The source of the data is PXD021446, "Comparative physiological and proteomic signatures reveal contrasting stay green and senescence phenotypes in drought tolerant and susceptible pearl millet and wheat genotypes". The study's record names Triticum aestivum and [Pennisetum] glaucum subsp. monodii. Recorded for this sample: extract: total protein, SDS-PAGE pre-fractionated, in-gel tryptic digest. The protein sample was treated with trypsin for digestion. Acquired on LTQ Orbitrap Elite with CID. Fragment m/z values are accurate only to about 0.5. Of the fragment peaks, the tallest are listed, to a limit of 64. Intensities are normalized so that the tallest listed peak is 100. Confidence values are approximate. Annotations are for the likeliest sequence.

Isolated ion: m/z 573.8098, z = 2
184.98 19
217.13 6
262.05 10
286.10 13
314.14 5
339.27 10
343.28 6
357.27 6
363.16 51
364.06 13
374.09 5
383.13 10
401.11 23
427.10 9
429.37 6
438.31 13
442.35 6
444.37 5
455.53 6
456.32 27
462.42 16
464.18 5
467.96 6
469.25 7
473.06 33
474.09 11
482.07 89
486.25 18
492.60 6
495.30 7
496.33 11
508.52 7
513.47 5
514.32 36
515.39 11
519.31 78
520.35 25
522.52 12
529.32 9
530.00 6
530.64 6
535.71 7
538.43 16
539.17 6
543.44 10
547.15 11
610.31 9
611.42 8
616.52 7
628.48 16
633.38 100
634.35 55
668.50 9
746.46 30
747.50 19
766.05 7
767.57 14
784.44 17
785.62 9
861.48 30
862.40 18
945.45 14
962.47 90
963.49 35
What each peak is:
- y2 +SR, 262.05
- y3 +T, 363.16
- y4 +V, 462.42
- y5 +G, 519.31
- y6 +N, 633.38
- y7 +L, 746.46
- y8 +D, 861.48
- y9 +T, 962.47
- y9(2+), 482.07
- y10(2+) +I, 538.43
- b3 +AIT, 286.10
- b4 +D, 401.11
- b5 +L, 514.32
- b6 +N, 628.48
- b8 +GV, 784.44
- y4-H2O, 444.37
- y9-NH3, 945.45
- b4-H2O, 383.13
- b5-H2O, 496.33
- b6-H2O, 610.31
- y3+i, 364.06
- b5+i, 515.39
- y5+i, 520.35
- y6+i, 634.35
- y7+i, 747.50
- b8+i, 785.62
- y8+i, 862.40
- y9+i, 963.49
Sequences that fit:
- AITDLNGVTSR | 99%
Modified residues: none
Molecular formula: C47H83N15O18
Calculated mass: 1145.6041 Da
Bond coverage: 9 of 10
Observed mass: 1145.605 Da
Stretches of unproven order: S10-R11